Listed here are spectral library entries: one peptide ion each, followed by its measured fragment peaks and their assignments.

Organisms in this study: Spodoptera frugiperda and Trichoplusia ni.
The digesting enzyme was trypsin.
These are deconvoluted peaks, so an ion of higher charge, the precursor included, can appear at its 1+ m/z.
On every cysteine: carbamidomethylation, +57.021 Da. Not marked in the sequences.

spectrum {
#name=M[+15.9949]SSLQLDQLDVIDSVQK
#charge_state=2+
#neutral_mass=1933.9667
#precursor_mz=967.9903
mass_to_charge:235.075 ab:100 id:b2
mass_to_charge:304.096 ab:45 id:b3-H2O
mass_to_charge:461.272 ab:40 id:y4
mass_to_charge:576.302 ab:38 id:y5
mass_to_charge:903.479 ab:34 id:y8
mass_to_charge:1259.655 ab:32 id:y11
mass_to_charge:689.383 ab:27 id:y6
mass_to_charge:258.144 ab:27 id:y2-NH3
mass_to_charge:282.181 ab:27
mass_to_charge:417.178 ab:25 id:b4-H2O
mass_to_charge:136.076 ab:24
mass_to_charge:129.102 ab:23 id:y1-H2O
mass_to_charge:147.113 ab:23 id:y1
mass_to_charge:322.107 ab:22 id:b3
mass_to_charge:187.108 ab:21 id:internal SV
mass_to_charge:1340.768 ab:21
mass_to_charge:120.081 ab:21
mass_to_charge:344.147 ab:21
mass_to_charge:215.103 ab:20 id:internal DV
mass_to_charge:175.119 ab:20
mass_to_charge:169.097 ab:20 id:internal SV-H2O
mass_to_charge:257.161 ab:19 id:y2-H2O
mass_to_charge:275.171 ab:18 id:y2
mass_to_charge:242.150 ab:18 id:internal LQ
mass_to_charge:1344.678 ab:17
mass_to_charge:1016.563 ab:17 id:y9
mass_to_charge:788.452 ab:17 id:y7
mass_to_charge:1130.617 ab:16
mass_to_charge:183.149 ab:16
mass_to_charge:1144.624 ab:16 id:y10
mass_to_charge:357.178 ab:16 id:internal QLD
mass_to_charge:262.139 ab:16
mass_to_charge:207.080 ab:16 id:a2
mass_to_charge:244.093 ab:16 id:internal DQ
mass_to_charge:1483.769 ab:15 id:y13-NH3
mass_to_charge:328.184 ab:15
mass_to_charge:563.251 ab:15 id:b5
mass_to_charge:201.124 ab:14 id:internal SL
mass_to_charge:1372.737 ab:14 id:y12
mass_to_charge:130.086 ab:12 id:y1-NH3
mass_to_charge:1127.594 ab:12 id:y10-NH3
mass_to_charge:228.135 ab:12 id:internal VQ
mass_to_charge:435.192 ab:11 id:b4
mass_to_charge:258.110 ab:11 id:b3-CH4SO
mass_to_charge:298.140 ab:11
mass_to_charge:571.272 ab:11
mass_to_charge:217.064 ab:11 id:b2-H2O
mass_to_charge:173.129 ab:10 id:internal SL-CO
mass_to_charge:545.240 ab:10 id:b5-H2O
mass_to_charge:129.066 ab:10
mass_to_charge:240.133 ab:10
mass_to_charge:110.072 ab:10
mass_to_charge:1373.721 ab:10
mass_to_charge:684.353 ab:10
mass_to_charge:687.391 ab:10
mass_to_charge:171.077 ab:9 id:b2-CH4SO
mass_to_charge:244.166 ab:9
mass_to_charge:374.241 ab:9 id:y3
mass_to_charge:389.185 ab:9
mass_to_charge:240.098 ab:9
mass_to_charge:1059.581 ab:8
mass_to_charge:229.118 ab:8 id:internal LD
mass_to_charge:133.086 ab:8
mass_to_charge:1385.654 ab:8
}
Estimated confidence: 0.99

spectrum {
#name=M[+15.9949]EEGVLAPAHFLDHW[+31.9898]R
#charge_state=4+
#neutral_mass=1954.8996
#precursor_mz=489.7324
mass_to_charge:750.375 ab:100
mass_to_charge:199.180 ab:79
mass_to_charge:1210.574 ab:72 id:y9
mass_to_charge:110.071 ab:68 id:imm H
mass_to_charge:1042.485 ab:66 id:y7
mass_to_charge:905.425 ab:62 id:y6
mass_to_charge:120.081 ab:62 id:imm F
mass_to_charge:530.247 ab:44 id:y3
mass_to_charge:758.356 ab:34 id:y5
mass_to_charge:175.119 ab:33 id:y1
mass_to_charge:506.308 ab:26
mass_to_charge:621.334 ab:22
mass_to_charge:1113.521 ab:21 id:y8
mass_to_charge:136.076 ab:20
mass_to_charge:129.102 ab:20
mass_to_charge:645.272 ab:17 id:y4
mass_to_charge:209.103 ab:17 id:internal AH
mass_to_charge:306.156 ab:17 id:internal PAH
mass_to_charge:863.459 ab:16
mass_to_charge:227.175 ab:16
mass_to_charge:237.090 ab:16
mass_to_charge:200.139 ab:16
mass_to_charge:285.135 ab:16 id:internal HF
mass_to_charge:150.058 ab:16
mass_to_charge:187.107 ab:14
mass_to_charge:893.484 ab:14
mass_to_charge:1281.610 ab:14 id:y10
mass_to_charge:277.085 ab:13 id:b2
mass_to_charge:233.164 ab:13
mass_to_charge:562.221 ab:13 id:b5
mass_to_charge:614.328 ab:12
mass_to_charge:463.148 ab:12 id:b4
mass_to_charge:141.102 ab:12 id:internal AP-CO
mass_to_charge:147.112 ab:11
mass_to_charge:534.221 ab:11 id:a5
mass_to_charge:1024.472 ab:11 id:y7-H2O
mass_to_charge:732.359 ab:11
mass_to_charge:979.459 ab:10
mass_to_charge:498.218 ab:10 id:b5-CH4SO
mass_to_charge:683.345 ab:10
mass_to_charge:257.141 ab:9 id:internal HF-CO
mass_to_charge:201.124 ab:9
mass_to_charge:525.246 ab:9
mass_to_charge:130.086 ab:8
mass_to_charge:636.347 ab:8
mass_to_charge:611.298 ab:8
mass_to_charge:749.431 ab:8
mass_to_charge:426.245 ab:8
mass_to_charge:143.118 ab:8
mass_to_charge:376.156 ab:7
mass_to_charge:1192.562 ab:7 id:y9-H2O
mass_to_charge:399.151 ab:7 id:b4-CH4SO
mass_to_charge:153.138 ab:7
mass_to_charge:406.127 ab:7 id:b3
mass_to_charge:174.055 ab:7
mass_to_charge:157.133 ab:7
mass_to_charge:169.097 ab:7 id:internal AP
mass_to_charge:413.218 ab:7
mass_to_charge:246.155 ab:6
mass_to_charge:576.279 ab:6
mass_to_charge:183.149 ab:6
mass_to_charge:171.113 ab:6
mass_to_charge:228.133 ab:6
mass_to_charge:393.189 ab:6 id:y2
}
Estimated confidence: 0.90

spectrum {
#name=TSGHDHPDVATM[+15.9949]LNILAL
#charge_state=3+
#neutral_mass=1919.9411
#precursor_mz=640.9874
mass_to_charge:1069.603 ab:100
mass_to_charge:882.541 ab:91
mass_to_charge:617.340 ab:73
mass_to_charge:1166.657 ab:69
mass_to_charge:288.119 ab:62
mass_to_charge:183.149 ab:61
mass_to_charge:1088.622 ab:59
mass_to_charge:1247.510 ab:43 id:b12-H2O
mass_to_charge:145.097 ab:41
mass_to_charge:1265.519 ab:39 id:b12
mass_to_charge:1100.476 ab:37 id:b11-H2O
mass_to_charge:120.081 ab:35
mass_to_charge:211.144 ab:31
mass_to_charge:175.119 ab:24
mass_to_charge:173.092 ab:22
mass_to_charge:110.072 ab:21 id:imm H
mass_to_charge:492.293 ab:20
mass_to_charge:340.186 ab:19
mass_to_charge:207.088 ab:18
mass_to_charge:1118.486 ab:18 id:b11
mass_to_charge:1492.645 ab:18 id:b14
mass_to_charge:1378.604 ab:15 id:b13
mass_to_charge:417.224 ab:15
mass_to_charge:129.102 ab:15
mass_to_charge:550.324 ab:14
mass_to_charge:843.509 ab:14
mass_to_charge:348.165 ab:14
mass_to_charge:1017.436 ab:14 id:b10
mass_to_charge:1298.759 ab:14
mass_to_charge:203.139 ab:13 id:y2
mass_to_charge:730.423 ab:13
mass_to_charge:179.093 ab:13
mass_to_charge:136.076 ab:13
mass_to_charge:401.203 ab:12
mass_to_charge:201.123 ab:12
mass_to_charge:132.102 ab:12 id:y1
mass_to_charge:1019.602 ab:12
mass_to_charge:187.144 ab:11
mass_to_charge:229.118 ab:11
mass_to_charge:227.102 ab:11
mass_to_charge:437.240 ab:11
mass_to_charge:373.208 ab:10
mass_to_charge:600.313 ab:10
mass_to_charge:147.113 ab:10
mass_to_charge:373.257 ab:10
mass_to_charge:280.165 ab:9
mass_to_charge:672.404 ab:8
mass_to_charge:185.129 ab:8 id:y2-H2O
mass_to_charge:157.133 ab:8
mass_to_charge:635.251 ab:8 id:b6
mass_to_charge:972.551 ab:8
mass_to_charge:215.139 ab:7
mass_to_charge:199.180 ab:7
mass_to_charge:228.134 ab:7
mass_to_charge:130.086 ab:7
mass_to_charge:389.227 ab:7
mass_to_charge:324.158 ab:6
mass_to_charge:1605.729 ab:6 id:b15
mass_to_charge:200.139 ab:6
mass_to_charge:847.333 ab:6 id:b8
mass_to_charge:185.165 ab:6
mass_to_charge:183.114 ab:6
mass_to_charge:1298.744 ab:5
mass_to_charge:785.493 ab:5
}
Estimated confidence: 0.99